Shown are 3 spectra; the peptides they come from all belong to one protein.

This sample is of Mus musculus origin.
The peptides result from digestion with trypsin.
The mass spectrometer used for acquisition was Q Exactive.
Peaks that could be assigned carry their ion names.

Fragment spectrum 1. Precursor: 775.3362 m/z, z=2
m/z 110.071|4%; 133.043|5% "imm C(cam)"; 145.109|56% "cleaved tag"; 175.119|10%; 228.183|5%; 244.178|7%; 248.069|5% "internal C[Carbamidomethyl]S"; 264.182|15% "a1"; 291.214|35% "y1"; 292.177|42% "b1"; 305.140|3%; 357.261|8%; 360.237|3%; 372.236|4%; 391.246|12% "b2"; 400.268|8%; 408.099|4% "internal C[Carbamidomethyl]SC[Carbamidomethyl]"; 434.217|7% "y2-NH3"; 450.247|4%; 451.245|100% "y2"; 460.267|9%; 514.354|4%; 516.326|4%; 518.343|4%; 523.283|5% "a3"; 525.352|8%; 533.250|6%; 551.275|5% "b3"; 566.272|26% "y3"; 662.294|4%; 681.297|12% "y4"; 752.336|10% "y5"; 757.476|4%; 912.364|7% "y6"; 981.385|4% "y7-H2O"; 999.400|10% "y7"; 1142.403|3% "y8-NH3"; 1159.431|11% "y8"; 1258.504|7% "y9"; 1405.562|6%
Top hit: [iTRAQ4plex]-FVC[Carbamidomethyl]SC[Carbamidomethyl]ADDC[Carbamidomethyl]K[iTRAQ4plex] (99%)

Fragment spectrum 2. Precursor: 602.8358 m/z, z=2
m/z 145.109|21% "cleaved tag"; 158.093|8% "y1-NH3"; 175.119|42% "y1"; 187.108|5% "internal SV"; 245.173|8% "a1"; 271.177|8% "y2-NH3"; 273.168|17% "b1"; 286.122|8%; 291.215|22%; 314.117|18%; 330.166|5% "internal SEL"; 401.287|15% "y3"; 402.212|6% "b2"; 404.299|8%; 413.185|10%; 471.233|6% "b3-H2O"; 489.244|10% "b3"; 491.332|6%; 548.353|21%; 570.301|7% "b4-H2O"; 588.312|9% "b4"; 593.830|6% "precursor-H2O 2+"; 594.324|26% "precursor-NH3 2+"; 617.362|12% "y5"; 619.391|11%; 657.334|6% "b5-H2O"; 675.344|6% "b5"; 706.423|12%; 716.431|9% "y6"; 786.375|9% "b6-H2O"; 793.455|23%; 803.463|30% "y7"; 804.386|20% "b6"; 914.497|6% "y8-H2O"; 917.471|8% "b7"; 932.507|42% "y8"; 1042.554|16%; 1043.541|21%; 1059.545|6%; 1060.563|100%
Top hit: [iTRAQ4plex]-QESVSELLR (99%)

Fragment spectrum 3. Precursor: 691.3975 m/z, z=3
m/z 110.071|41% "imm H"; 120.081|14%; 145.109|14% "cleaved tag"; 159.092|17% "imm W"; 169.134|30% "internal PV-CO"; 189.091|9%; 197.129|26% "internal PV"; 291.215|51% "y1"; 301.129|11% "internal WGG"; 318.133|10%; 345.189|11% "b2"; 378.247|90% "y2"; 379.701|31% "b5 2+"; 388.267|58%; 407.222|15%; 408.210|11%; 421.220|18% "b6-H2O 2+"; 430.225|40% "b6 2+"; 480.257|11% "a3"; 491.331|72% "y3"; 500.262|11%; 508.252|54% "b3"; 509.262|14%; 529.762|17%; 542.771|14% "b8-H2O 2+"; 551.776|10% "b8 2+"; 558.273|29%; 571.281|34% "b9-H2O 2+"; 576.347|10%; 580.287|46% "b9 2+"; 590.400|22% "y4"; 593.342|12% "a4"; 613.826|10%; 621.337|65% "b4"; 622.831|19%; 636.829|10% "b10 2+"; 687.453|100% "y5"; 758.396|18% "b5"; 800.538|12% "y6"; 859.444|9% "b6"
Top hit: [iTRAQ4plex]-AEYLHTWGGLLPVISK[iTRAQ4plex] (99%)

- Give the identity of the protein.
  Ectonucleotide pyrophosphatase/phosphodiesterase family member 1 (Enpp1, P06802).

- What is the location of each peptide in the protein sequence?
  FVCSCADDCK (144-153), AEYLHTWGGLLPVISK (204-219), QESVSELLR (886-894).

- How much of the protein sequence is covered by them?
  4% (35 of 906 residues).